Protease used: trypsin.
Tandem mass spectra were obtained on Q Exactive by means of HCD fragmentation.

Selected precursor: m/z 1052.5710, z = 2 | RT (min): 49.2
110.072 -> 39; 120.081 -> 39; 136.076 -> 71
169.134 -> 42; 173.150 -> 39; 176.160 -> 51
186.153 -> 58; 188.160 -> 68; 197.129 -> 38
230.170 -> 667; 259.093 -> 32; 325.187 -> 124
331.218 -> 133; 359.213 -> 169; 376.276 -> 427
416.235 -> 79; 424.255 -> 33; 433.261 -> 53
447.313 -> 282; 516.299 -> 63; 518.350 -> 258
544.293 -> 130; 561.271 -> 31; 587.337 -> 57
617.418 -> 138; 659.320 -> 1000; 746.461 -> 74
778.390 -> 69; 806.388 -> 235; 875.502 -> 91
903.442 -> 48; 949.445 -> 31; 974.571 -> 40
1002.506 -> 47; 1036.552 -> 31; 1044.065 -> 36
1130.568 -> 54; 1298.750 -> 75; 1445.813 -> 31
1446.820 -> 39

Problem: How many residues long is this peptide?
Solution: A total of 15 residues.

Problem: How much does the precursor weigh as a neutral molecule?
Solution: 2103.127 Da, which is the difference m/z − 1.00728 multiplied by 2.

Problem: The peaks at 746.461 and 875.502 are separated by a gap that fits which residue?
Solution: The spacing of 129.041 matches glutamate (E), whose residue mass is 129.043.

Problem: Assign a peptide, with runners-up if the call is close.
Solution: [TMT6plex]-EGQDFPVQVEEVAAK[TMT6plex], probability 0.99

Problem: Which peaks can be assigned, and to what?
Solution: y1 376.28, y2 447.31, y3 518.35, y4 617.42, y5 746.46, y6 875.50, y7 974.57, y10 1298.75, y11 1445.81, b1 359.21, b2 416.24, b3 544.29, b4 659.32, b5 806.39, b6 903.44, b7 1002.51, b8 1130.57, a1 331.22, a3 516.30, a5 778.39, prec-NH3++ 1044.07, internal PV-CO 169.13, internal PV 197.13, internal EE 259.09, internal PVQ 325.19, internal PVQV 424.26, immonium F 120.08, tag ion 230.17, y11 isotope 1446.82

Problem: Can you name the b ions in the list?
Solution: b1, b2, b3, b4, b5, b6, b7 and b8.

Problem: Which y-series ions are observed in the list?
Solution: y1, y2, y3, y4, y5, y6, y7, y10 and y11.